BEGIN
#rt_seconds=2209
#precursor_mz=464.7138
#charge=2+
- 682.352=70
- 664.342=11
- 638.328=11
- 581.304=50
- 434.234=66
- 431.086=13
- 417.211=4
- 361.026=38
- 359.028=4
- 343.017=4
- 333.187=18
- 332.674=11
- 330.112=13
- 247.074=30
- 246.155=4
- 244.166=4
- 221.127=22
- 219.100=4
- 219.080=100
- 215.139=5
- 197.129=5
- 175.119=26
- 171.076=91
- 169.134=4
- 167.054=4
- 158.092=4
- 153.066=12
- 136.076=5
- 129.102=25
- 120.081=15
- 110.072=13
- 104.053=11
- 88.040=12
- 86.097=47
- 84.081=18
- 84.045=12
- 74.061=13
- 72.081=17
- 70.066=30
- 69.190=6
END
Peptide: DMTFTSAR
Assignment confidence: near certain
Mods: none
Chemical formula: C38H61N11O14S
Monoisotopic mass: 927.4120 Da
Matched intensity: 54%
Cleavages seen: 6 of 7
Precursor neutral mass: 927.413 Da
Residues whose order the peaks leave open: D1-M2
Fragment annotation: y1 at 175.119, y2 at 246.155, y3 at 333.187, y4 at 434.234, y5 at 581.304, y6 at 682.352, b2 at 247.074, y1-17 at 158.092, y4-17 at 417.211, y6-18 at 664.342, y6-18^2 at 332.674, b3-18 at 330.112, a1 at 88.040, a2 at 219.080, imm(T) at 74.061, imm(M) at 104.053, imm(F) at 120.081

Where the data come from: Species sampled: Xenopus laevis. Proteolysis: trypsin. Analysis was carried out on Q Exactive Plus.